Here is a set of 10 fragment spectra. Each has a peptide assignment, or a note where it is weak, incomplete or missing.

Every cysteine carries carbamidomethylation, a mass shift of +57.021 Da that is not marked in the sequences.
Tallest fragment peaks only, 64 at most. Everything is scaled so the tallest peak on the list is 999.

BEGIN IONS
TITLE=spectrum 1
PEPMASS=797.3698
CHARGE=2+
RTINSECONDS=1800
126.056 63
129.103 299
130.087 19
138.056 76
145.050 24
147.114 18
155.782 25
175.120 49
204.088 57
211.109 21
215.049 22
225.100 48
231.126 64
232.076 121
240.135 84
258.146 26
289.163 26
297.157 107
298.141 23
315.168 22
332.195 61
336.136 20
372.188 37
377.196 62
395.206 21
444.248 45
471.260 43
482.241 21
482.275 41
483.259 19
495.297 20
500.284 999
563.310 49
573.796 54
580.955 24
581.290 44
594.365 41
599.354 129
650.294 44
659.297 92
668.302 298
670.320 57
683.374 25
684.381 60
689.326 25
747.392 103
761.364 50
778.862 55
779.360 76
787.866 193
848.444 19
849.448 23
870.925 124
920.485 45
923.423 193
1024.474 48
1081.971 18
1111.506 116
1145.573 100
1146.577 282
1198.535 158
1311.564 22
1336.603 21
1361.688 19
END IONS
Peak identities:
* 175.12 = y1 +R
* 923.42 = y8
* 1024.47 = y9 +T
* 1111.51 = y10 +S
* 1198.54 = y11 +S
* 668.30 = y12^2+ +H
* 258.15 = b2 +EK
* 395.21 = b3 +H
* 482.24 = b4 +S
* 670.32 = b6 +ST
* 659.30 = y12-H2O^2+
* 240.14 = b2-H2O
* 377.20 = b3-H2O
* 787.87 = parent-H2O^2+
Ranking:
1. EKHSSTPNSSEFSR isolated at M+1, good, 90%
Source protein: Protein SREK1IP1 (SREK1IP1, Q8N9Q2)
Protein's organism: Homo sapiens

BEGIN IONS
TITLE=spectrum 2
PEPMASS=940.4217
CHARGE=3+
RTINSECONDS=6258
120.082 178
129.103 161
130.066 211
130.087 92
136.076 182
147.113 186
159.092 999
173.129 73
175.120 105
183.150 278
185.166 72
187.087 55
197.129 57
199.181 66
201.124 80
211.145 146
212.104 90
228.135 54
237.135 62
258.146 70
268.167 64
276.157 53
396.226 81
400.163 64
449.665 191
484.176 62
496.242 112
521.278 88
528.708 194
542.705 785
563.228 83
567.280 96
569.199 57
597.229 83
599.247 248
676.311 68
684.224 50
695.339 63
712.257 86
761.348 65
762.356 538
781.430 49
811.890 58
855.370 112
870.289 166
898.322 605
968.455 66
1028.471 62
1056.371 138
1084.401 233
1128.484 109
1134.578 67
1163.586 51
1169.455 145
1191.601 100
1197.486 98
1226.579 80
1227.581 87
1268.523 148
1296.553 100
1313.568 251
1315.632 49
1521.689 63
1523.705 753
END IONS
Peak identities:
* 147.11 = y1 +K
* 276.16 = y2 +E
* 496.24 = y4 +GY
* 567.28 = y5 +A
* 695.34 = y6 +Q
* 855.37 = y7 +C
* 968.46 = y8 +L
* 1128.48 = y9 +C
* 1313.57 = y11 +GQ
* 1523.71 = y13 +PI
* 762.36 = y13^2+
* 811.89 = y14^2+ +V
* 712.26 = b6
* 898.32 = b8 +GE
* 449.67 = b8^2+
* 1084.40 = b9 +W
* 542.71 = b9^2+
* 1197.49 = b10 +L
* 599.25 = b10^2+
* 1296.55 = b11 +V
* 129.10 = y1-H2O
* 130.09 = y1-NH3
* 258.15 = y2-H2O
* 597.23 = b5-H2O
* 183.15 = internal-PI-CO
* 197.13 = internal-VP
* 211.15 = internal-PI
* 268.17 = internal-PIG
* 396.23 = internal-PIGQ
* 136.08 = Y immonium
* 159.09 = W immonium
Ranking:
1. M[+15.9949]HCAVD[-18.0106]GEWLVPIGQCLCQAGYEK, fair, 70%

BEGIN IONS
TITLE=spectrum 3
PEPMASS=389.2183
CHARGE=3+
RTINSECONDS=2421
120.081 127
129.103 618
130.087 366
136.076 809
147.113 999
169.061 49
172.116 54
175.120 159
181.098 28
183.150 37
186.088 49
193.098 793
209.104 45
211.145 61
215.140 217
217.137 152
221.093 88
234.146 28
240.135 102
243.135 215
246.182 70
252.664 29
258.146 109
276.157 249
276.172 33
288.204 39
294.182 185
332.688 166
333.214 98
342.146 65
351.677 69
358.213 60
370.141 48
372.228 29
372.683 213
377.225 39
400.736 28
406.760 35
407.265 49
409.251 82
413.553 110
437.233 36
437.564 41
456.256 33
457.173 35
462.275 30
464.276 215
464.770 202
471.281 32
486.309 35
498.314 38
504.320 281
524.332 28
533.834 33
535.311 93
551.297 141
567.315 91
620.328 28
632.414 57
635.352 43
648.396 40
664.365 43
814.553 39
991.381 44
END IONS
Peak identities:
* 147.11 = y1 +K
* 294.18 = y2 +F
* 407.27 = y3 +L
* 504.32 = y4 +P
* 252.66 = y4^2+
* 632.41 = y5 +K
* 409.25 = y7^2+ +GQ
* 221.09 = b2 +GY
* 129.10 = y1-H2O
* 130.09 = y1-NH3
* 276.17 = y2-H2O
* 486.31 = y4-H2O
* 372.23 = y6-NH3^2+
* 400.74 = y7-NH3^2+
* 464.77 = y8-NH3^2+
* 193.10 = a2
* 183.15 = internal-PL-CO
* 186.09 = internal-QG
* 211.15 = internal-PL
* 358.21 = internal-PLF
* 120.08 = F immonium
* 136.08 = Y immonium
Ranking:
1. GYQGQKPLFK, firm, 99%
Error: +3.4 ppm
Source protein: ATP-binding cassette sub-family F member 1 (ABCF1, Q8NE71)
Protein's organism: Homo sapiens

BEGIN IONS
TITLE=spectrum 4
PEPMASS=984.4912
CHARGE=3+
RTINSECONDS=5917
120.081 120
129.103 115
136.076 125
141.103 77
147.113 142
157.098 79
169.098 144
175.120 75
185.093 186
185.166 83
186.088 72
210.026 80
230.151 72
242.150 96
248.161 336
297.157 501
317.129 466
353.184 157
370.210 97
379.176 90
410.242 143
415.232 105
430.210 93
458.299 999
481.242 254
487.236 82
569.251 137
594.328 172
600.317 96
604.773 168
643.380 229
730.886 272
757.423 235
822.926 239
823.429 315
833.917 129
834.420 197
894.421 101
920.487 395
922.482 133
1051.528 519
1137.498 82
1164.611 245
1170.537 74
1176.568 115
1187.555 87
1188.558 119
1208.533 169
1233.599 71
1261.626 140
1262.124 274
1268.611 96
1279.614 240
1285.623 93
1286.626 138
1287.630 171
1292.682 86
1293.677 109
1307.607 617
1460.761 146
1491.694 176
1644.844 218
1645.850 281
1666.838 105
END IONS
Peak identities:
* 147.11 = y1 +K
* 248.16 = y2 +T
* 458.30 = y4 +PI
* 643.38 = y6 +GQ
* 757.42 = y7 +N
* 920.49 = y8 +Y
* 1051.53 = y9 +M
* 1164.61 = y10 +I
* 1292.68 = y11 +Q
* 1460.76 = y13 +PA
* 730.89 = y13^2+
* 1644.84 = y15 +PS
* 822.93 = y15^2+
* 1176.57 = y22^2+
* 1261.63 = y24^2+ +GL
* 317.13 = b3 +MGQ
* 430.21 = b4 +L
* 487.24 = b5 +G
* 600.32 = b6 +L
* 1137.50 = b11
* 1208.53 = b12 +A
* 1307.61 = b13 +V
* 1491.69 = b15 +PS
* 129.10 = y1-H2O
* 230.15 = y2-H2O
* 370.21 = y7-H2O^2+
* 1279.61 = a13
* 141.10 = internal-PA-CO
* 157.10 = internal-PS-CO
* 169.10 = internal-PA
* 185.09 = internal-PS
* 186.09 = internal-GQ
* 242.15 = internal-QL
* 297.16 = internal-PAQ
* 353.18 = internal-PSPA
* 410.24 = internal-PAQI
* 481.24 = internal-PSPAQ
* 594.33 = internal-PSPAQI
* 136.08 = Y immonium
* 823.43 = y15^2+ iso1
* 1262.12 = y24^2+ iso1
* 1293.68 = y11 iso1
* 1645.85 = y15 iso1
Ranking:
1. MGQLGLGNQTDAVPSPAQIMYNGQPITK with a sodium ion in place of a proton (+21.982 Da); the site is not settled, good, 90%
Source protein: Protein RCC2 (RCC2, Q9P258)
Protein's organism: Homo sapiens

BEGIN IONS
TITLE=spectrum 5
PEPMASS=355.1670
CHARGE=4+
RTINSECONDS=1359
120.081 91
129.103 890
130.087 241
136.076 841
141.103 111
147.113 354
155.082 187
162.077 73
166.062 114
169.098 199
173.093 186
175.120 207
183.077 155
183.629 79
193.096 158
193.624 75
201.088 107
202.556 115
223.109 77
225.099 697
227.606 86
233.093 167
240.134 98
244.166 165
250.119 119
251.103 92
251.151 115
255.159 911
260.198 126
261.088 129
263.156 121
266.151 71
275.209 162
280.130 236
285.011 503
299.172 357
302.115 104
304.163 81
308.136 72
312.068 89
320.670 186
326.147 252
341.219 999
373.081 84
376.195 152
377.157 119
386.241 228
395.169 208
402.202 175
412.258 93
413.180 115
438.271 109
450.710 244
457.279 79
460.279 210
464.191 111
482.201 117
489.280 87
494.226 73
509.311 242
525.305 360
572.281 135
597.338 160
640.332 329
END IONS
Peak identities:
* 147.11 = y1 +K
* 275.21 = y2 +K
* 438.27 = y3 +Y
* 525.31 = y4 +S
* 263.16 = y4^2+
* 640.33 = y5 +D
* 320.67 = y5^2+
* 402.20 = y6^2+ +Y
* 225.10 = b2 +SH
* 326.15 = b3 +T
* 413.18 = b4 +S
* 129.10 = y1-H2O
* 130.09 = y1-NH3
* 450.71 = y7-NH3^2+
* 494.23 = y8-NH3^2+
* 308.14 = b3-H2O
* 395.17 = b4-H2O
* 482.20 = b5-H2O
* 136.08 = Y immonium
Ranking:
1. SHTSSNYDSYKK isolated at M+1, firm, 99%
Source protein: Cyclin-dependent kinase 12 (CDK12, Q9NYV4)
Protein's organism: Homo sapiens

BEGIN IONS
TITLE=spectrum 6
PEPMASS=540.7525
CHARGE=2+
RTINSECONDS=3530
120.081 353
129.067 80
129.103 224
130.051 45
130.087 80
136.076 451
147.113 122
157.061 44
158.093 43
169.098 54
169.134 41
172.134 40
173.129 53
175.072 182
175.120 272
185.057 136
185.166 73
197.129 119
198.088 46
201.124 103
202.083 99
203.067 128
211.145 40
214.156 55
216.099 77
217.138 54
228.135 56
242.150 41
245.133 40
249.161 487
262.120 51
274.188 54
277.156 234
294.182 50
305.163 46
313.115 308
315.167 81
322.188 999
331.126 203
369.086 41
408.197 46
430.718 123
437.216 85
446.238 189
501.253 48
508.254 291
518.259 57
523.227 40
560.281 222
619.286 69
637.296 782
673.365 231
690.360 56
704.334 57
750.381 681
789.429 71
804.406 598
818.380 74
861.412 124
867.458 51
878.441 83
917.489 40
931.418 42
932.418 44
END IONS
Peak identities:
* 175.12 = y1 +R
* 322.19 = y2 +F
* 437.22 = y3 +D
* 508.25 = y4 +A
* 637.30 = y5 +E
* 750.38 = y6 +I
* 878.44 = y7 +Q
* 203.07 = b2 +DS
* 331.13 = b3 +Q
* 158.09 = y1-NH3
* 305.16 = y2-NH3
* 619.29 = y5-H2O
* 861.41 = y7-NH3
* 430.72 = y7-H2O^2+
* 185.06 = b2-H2O
* 313.12 = b3-H2O
* 175.07 = a2
* 198.09 = internal-SQ-H2O
* 214.16 = internal-QI-CO
* 216.10 = internal-SQ
* 242.15 = internal-QI
* 120.08 = F immonium
Ranking:
1. DSQIEADFR, firm, 99%
Error: +1.9 ppm
Source protein: DNA topoisomerase 1 (TOP1, P11387)
Protein's organism: Homo sapiens

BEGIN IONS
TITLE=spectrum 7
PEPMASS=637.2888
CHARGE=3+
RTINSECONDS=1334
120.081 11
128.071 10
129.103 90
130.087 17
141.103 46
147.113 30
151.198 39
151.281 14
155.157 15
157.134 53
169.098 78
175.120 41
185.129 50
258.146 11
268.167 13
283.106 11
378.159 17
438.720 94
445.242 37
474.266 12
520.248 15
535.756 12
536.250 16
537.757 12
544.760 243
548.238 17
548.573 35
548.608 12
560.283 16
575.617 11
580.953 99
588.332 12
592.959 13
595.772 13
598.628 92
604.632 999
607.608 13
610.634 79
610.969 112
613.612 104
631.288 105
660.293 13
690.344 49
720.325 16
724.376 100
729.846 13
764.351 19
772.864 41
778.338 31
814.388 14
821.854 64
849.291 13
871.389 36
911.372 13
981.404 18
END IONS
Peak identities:
* 175.12 = y1 +R
* 520.25 = y6
* 720.33 = y8 +EA
* 438.72 = y9^2+ +R
* 544.76 = y11^2+ +PD
* 778.34 = y15^2+
* 821.85 = y16^2+ +S
* 548.24 = y16^3+
* 871.39 = y17^2+ +V
* 613.61 = y18^3+ +P
* 169.10 = b2 +AP
* 268.17 = b3 +V
* 595.77 = b11^2+
* 660.29 = b12^2+ +E
* 535.76 = y11-H2O^2+
* 536.25 = y11-NH3^2+
* 772.86 = y16-H3PO4^2+
* 724.38 = b8-H3PO4
* 690.34 = b14-H3PO4^2+
* 141.10 = a2
* 604.63 = parent-H3PO4^3+
* 631.29 = parent-H2O^3+
Ranking:
1. APVSGSRS[+79.9663]PDREASGSGGR, good, 85%
2. APVSGS[+79.9663]RSPDREASGSGGR, speculative, 10%
Error: +0.3 ppm
Source protein: NF-kappa-B-activating protein (NKAP, Q8N5F7)
Protein's organism: Homo sapiens

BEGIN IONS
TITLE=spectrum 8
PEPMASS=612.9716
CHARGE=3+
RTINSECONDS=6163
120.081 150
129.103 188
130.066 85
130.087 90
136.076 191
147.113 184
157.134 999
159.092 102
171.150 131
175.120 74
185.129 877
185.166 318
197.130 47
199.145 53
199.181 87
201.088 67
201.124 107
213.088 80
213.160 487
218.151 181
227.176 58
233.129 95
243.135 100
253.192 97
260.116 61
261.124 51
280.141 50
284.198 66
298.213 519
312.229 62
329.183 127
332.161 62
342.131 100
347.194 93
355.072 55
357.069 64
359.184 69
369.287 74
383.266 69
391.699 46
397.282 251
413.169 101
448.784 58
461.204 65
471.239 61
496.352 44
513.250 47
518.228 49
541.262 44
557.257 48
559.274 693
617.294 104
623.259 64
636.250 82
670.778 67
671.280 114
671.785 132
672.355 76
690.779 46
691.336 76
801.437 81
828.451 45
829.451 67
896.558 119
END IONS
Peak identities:
* 147.11 = y1 +K
* 218.15 = y2 +A
* 347.19 = y3 +E
* 559.27 = y5 +PD
* 280.14 = y5^2+
* 672.36 = y6 +I
* 828.45 = y8 +GV
* 671.28 = y12^2+
* 185.13 = b2 +AL
* 298.21 = b3 +I
* 397.28 = b4 +V
* 496.35 = b5 +V
* 129.10 = y1-H2O
* 130.09 = y1-NH3
* 201.12 = y2-NH3
* 329.18 = y3-H2O
* 541.26 = y5-H2O
* 157.13 = a2
* 369.29 = a4
* 171.15 = internal-VV-CO
* 185.17 = internal-IV-CO
* 197.13 = internal-VP
* 199.15 = internal-VV
* 199.18 = internal-LI-CO
* 201.09 = internal-EA
* 213.09 = internal-PD
* 213.16 = internal-IV
* 227.18 = internal-LI
* 233.13 = internal-PY-CO
* 261.12 = internal-PY
* 312.23 = internal-IVV
* 332.16 = internal-PYA
* 342.13 = internal-PDE
* 413.17 = internal-PDEA
* 136.08 = Y immonium
* 671.79 = y12^2+ iso1
Ranking:
1. ALIVVPYAEGVIPDEAK with an iron(III) ion in place of three protons (+52.911 Da) (unlocalised), good, 90%
Source protein: Serine/arginine-rich splicing factor 11 (SRSF11, Q05519)
Protein's organism: Homo sapiens

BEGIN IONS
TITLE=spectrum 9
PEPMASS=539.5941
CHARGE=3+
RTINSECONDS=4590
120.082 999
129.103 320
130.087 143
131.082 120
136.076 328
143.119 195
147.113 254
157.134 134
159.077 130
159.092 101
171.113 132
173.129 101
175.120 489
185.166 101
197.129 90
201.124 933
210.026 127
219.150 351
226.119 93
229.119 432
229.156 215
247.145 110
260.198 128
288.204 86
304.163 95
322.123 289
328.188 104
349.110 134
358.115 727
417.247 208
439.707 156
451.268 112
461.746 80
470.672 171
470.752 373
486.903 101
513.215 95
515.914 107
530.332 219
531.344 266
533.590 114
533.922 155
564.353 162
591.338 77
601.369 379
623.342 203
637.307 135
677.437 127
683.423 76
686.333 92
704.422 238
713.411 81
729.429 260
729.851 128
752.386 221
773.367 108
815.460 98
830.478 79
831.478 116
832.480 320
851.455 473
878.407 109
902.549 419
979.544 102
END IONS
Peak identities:
* 175.12 = y1 +R
* 451.27 = y3 +LY
* 564.35 = y4 +L
* 677.44 = y5 +L
* 902.55 = y7 +PQ
* 686.33 = y12^2+
* 729.85 = y13^2+ +S
* 486.90 = y13^3+
* 773.37 = y14^2+ +S
* 515.91 = y14^3+
* 159.08 = b2 +AS
* 131.08 = a2
* 533.59 = parent-H2O^3+
* 533.92 = parent-NH3^3+
* 136.08 = Y immonium
Ranking:
1. ASSSAGTDPQLLLYR and a calcium ion in place of two protons (+37.947 Da), position not fixed by the fragments, good, 90%
Source protein: Chondroitin sulfate proteoglycan 4 (CSPG4, Q6UVK1)
Protein's organism: Homo sapiens

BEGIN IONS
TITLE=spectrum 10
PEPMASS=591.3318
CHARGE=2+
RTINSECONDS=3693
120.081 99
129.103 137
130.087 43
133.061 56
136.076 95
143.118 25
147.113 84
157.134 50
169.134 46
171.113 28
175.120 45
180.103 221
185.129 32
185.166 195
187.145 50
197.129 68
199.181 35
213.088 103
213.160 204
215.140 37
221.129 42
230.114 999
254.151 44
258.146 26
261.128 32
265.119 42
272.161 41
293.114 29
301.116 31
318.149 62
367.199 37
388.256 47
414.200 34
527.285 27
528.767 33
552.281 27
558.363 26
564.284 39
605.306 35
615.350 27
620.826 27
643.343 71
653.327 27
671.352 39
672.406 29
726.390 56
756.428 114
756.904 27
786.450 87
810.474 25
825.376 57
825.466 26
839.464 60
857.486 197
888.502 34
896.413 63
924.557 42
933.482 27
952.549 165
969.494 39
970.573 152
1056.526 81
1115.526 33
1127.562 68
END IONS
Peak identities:
* 133.06 = y1 +N
* 230.11 = y2 +P
* 643.34 = b6
* 756.43 = b7 +L
* 952.55 = b9 +PV
* 213.09 = y2-NH3
* 615.35 = a6
* 924.56 = a9
* 301.12 = internal-DGQ
* 414.20 = internal-DGQI
Ranking:
1. TKDGQILPVPN, tentative, 60%

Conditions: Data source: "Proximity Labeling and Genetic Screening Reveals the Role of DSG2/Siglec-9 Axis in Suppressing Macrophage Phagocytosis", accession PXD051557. The sample material stems from Homo sapiens. The sample: strain: A375 melanoma cell line; material: cells; extract: streptavidin enrichment of biotinylated proteins. The protease here was trypsin. Instrument: Q Exactive (fragmentation by HCD).